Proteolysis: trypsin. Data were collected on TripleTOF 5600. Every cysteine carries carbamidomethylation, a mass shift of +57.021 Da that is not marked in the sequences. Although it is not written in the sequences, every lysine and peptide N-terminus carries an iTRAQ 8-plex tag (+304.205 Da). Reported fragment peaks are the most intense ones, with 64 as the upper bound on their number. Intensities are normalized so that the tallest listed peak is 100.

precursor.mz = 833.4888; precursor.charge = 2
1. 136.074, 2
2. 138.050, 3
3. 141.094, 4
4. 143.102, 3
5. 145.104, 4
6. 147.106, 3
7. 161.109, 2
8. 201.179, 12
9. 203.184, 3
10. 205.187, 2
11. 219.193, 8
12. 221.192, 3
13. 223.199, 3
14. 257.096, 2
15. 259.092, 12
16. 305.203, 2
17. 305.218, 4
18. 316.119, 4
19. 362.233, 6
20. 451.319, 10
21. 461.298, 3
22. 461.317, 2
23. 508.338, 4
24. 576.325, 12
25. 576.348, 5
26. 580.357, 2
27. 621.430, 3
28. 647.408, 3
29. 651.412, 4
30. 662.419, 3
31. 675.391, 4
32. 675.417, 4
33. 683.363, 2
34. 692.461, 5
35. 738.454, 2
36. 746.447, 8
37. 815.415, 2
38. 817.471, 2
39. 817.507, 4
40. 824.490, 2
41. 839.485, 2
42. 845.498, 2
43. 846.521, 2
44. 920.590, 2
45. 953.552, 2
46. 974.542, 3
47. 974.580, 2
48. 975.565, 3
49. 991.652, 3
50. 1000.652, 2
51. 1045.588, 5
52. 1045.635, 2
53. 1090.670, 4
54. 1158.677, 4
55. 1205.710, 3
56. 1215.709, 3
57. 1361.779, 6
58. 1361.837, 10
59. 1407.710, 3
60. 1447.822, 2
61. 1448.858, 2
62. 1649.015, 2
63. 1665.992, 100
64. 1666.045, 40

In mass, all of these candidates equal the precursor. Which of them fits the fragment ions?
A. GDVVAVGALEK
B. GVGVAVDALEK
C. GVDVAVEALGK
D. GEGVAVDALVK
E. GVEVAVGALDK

(C)
Matched ions (b and y): 10 for A, 6 for B, 17 for C, 4 for D and 5 for E.

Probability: 99%
Peaks accounted for: 362.233 [b1], 451.319 [y1], 461.298 [b2], 508.338 [y2], 576.325 [b3], 621.430 [y3], 675.391 [b4], 692.461 [y4], 746.447 [b5], 817.507 [a6], 824.490 [precursor-H2O++], 845.498 [b6], 920.590 [y6], 974.542 [b7], 974.580 [y7-NH3], 1045.588 [b8], 1090.670 [y8], 1158.677 [b9], 1205.710 [y9], 1215.709 [b10], 1665.992 [precursor]